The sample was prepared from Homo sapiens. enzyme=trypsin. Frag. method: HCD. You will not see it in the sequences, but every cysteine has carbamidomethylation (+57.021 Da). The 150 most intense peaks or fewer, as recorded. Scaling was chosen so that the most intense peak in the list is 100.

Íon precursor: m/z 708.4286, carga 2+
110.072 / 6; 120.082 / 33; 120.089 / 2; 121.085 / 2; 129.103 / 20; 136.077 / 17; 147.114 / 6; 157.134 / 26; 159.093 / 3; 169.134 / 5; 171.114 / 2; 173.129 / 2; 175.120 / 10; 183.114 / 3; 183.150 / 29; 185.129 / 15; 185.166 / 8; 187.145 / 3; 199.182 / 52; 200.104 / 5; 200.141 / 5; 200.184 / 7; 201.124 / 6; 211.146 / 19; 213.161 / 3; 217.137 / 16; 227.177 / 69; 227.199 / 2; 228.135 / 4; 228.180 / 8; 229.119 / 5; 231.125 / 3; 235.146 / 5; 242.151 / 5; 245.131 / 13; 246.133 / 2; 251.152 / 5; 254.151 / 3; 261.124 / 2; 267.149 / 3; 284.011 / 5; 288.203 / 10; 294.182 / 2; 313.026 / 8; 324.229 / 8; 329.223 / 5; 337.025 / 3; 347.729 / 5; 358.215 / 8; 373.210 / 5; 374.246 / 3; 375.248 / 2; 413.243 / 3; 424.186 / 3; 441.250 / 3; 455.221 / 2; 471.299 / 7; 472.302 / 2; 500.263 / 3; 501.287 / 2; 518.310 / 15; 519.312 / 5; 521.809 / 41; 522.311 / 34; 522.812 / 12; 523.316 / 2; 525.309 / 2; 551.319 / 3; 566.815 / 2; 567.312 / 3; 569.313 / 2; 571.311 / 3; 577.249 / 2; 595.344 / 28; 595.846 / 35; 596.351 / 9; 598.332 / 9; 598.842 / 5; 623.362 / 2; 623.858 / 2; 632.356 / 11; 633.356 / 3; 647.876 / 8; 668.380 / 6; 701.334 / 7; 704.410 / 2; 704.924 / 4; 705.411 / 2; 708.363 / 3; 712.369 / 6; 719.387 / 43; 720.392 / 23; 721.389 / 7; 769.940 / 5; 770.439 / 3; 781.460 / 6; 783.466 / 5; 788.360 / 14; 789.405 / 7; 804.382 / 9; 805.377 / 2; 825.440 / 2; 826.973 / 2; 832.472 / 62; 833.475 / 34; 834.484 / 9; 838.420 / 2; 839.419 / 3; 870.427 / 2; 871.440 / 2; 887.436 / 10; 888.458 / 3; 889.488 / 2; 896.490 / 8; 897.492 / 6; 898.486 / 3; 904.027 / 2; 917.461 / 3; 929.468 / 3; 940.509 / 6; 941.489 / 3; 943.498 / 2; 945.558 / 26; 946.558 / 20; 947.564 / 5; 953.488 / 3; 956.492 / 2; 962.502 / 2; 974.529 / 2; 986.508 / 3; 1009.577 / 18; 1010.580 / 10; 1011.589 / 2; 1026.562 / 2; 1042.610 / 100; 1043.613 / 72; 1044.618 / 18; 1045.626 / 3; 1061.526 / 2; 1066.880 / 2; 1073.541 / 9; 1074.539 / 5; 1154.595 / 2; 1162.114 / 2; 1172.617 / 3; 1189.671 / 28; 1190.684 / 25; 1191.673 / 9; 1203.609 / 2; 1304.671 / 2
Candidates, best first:
1. IIFPILSNPVFR: 0.99
Molecular formula: C70H110N16O15
Theoretical neutral mass: 1414.8337 Da
Precursor error: +6.3 ppm
Matched intensity: 67%
Species: Homo sapiens
Observed mass: 1414.843 Da
Explained peaks: 120.082 F immonium, 121.085 F immonium M+1, 173.129 internal LS-CO, 175.120 y1, 183.114 internal LS-H2O, 183.150 internal PI-CO, 199.182 a2, 200.184 a2 M+1, 201.124 internal LS, 211.146 internal PI, 217.137 internal FP-CO, 227.177 b2, 228.180 b2 M+1, 245.131 internal FP, 246.133 internal FP M+1, 324.229 internal PIL, 358.215 internal IFP, 374.246 b3, 471.299 b4, 472.302 b4 M+1, 501.287 y4-NH3, 518.310 y4, 519.312 y4 M+1, 521.809 y9²⁺, 522.311 y9²⁺ M+1, 522.812 y9²⁺ M+2, 523.316 y9²⁺ M+3, 525.309 internal PILSN, 595.344 y10²⁺, 595.846 y10²⁺ M+1, 596.351 y10²⁺ M+2, 632.356 y5, 633.356 y5 M+1, 719.387 y6, 720.392 y6 M+1, 721.389 y6 M+2, 832.472 y7, 833.475 y7 M+1, 834.484 y7 M+2, 945.558 y8, 946.558 y8 M+1, 947.564 y8 M+2, 1042.610 y9, 1043.613 y9 M+1, 1044.618 y9 M+2, 1045.626 y9 M+3, 1189.671 y10, 1190.684 y10 M+1